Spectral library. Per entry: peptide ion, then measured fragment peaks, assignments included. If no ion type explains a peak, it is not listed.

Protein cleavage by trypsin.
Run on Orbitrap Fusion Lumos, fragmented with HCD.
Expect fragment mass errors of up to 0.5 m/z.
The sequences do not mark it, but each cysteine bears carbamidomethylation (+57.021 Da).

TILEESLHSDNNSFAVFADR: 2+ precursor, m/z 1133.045
175.16,22% <y1>
215.09,19% <b2>
508.27,32% <y4>
655.39,18% <b6-H2O>
673.45,17% <b6>
678.42,16% <y6>
740.63,48% <y13^2>
768.43,18% <b7-H2O>
923.51,17% <b8>
1026.20,31% <y18^2>
1124.40,67% <precursor-H2O^2>
1140.62,21% <y10>
1255.60,23% <y11>
1256.59,16% <y11 iso1>
1342.65,100% <y12>
1343.67,46% <y12 iso1>
1479.73,75% <y13>
1480.75,55% <y13 iso1>
1592.82,15% <y14>
1679.88,25% <y15>
Posterior probability: 99%

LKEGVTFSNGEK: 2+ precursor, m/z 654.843
225.15,5% <b2-NH3>
242.19,14% <b2>
258.08,5% <y2-H2O>
333.18,7% <y3>
371.30,19% <b3>
447.25,8% <y4>
534.30,20% <y5>
535.26,6% <y5 iso1>
598.32,29% <y11^2>
681.39,16% <y6>
782.40,34% <y7>
783.42,16% <y7 iso1>
881.51,7% <y8>
921.60,6% <y9-NH3>
938.50,42% <y9>
939.49,21% <y9 iso1>
1049.55,17% <y10-H2O>
1067.50,100% <y10>
1068.52,47% <y10 iso1>
Posterior probability: 99%

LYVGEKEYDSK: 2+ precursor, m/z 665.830
216.16,10% <y2-H2O>
234.19,59% <y2>
249.16,82% <a2>
277.16,58% <b2>
478.33,20% <y8^2>
512.29,9% <y4>
527.99,57% <y9^2>
609.55,42% <y10^2>
623.36,10% <y5-H2O>
641.32,14% <y5>
657.09,38% <precursor-H2O^2>
769.39,16% <y6>
898.43,11% <y7>
937.45,10% <y8-H2O>
955.53,100% <y8>
956.44,41% <y8 iso1>
1036.51,9% <y9-H2O>
1054.57,88% <y9>
1055.53,39% <y9 iso1>
1097.60,33% <b9>
1098.51,15% <b9 iso1>
1217.58,12% <y10>
Posterior probability: 99%

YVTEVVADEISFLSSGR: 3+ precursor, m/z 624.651
232.20,7% <y2>
235.16,23% <a2>
263.16,8% <b2>
319.23,15% <y3>
406.24,59% <y4>
407.18,15% <y4 iso1>
475.18,7% <b4-H2O>
493.23,13% <b4>
519.33,61% <y5>
520.26,13% <y5 iso1>
564.29,5% <a5>
574.37,9% <b5-H2O>
592.35,19% <b5>
593.32,8% <b5 iso1>
663.39,9% <a6>
666.38,38% <y6>
667.31,15% <y6 iso1>
691.40,15% <b6>
692.40,6% <b6 iso1>
735.41,5% <y7-H2O>
753.41,100% <y7>
754.41,34% <y7 iso1>
762.51,7% <b7>
866.54,19% <y8>
867.57,6% <y8 iso1>
877.50,11% <b8>
995.54,6% <y9>
1006.61,11% <b9>
1007.46,8% <b9 iso1>
1110.60,6% <y10>
1181.57,10% <y11>
Posterior probability: 99%

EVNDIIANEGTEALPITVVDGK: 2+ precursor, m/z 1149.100
326.32,8% <b3-NH3>
440.57,26% <b4-H2O>
458.55,29% <b4>
517.59,10% <y5>
543.54,15% <a5>
553.52,11% <b5-H2O>
571.55,23% <b5>
618.62,22% <y6>
656.55,9% <a6>
684.58,8% <b6>
828.76,100% <y8>
829.64,39% <y8 iso1>
941.76,16% <y9>
942.71,8% <y9 iso1>
1012.80,13% <y10>
1141.82,8% <y11>
1299.94,22% <y13>
1300.85,15% <y13 iso1>
1428.89,9% <y14>
1542.93,16% <y15>
1543.89,13% <y15 iso1>
1613.98,26% <y16>
1614.92,23% <y16 iso1>
1727.08,13% <y17>
1728.01,13% <y17 iso1>
Posterior probability: 99%